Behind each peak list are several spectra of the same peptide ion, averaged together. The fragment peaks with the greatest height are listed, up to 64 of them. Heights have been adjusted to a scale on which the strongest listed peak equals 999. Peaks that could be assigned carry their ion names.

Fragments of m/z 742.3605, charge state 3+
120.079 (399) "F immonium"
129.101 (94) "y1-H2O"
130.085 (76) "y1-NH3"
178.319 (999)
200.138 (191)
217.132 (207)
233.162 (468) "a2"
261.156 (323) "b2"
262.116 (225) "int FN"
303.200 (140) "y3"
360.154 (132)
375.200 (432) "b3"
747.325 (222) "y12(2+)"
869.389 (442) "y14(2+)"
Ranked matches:
  LFNLPFNMN(+0.98)TFHQMWGVK (prob. 45%)
  LFNLPFN(+0.98)MNTFHQMWGVK (prob. 40%)
The fragments leave the site open.

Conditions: The sample was prepared from Escherichia coli. Fragmented using HCD.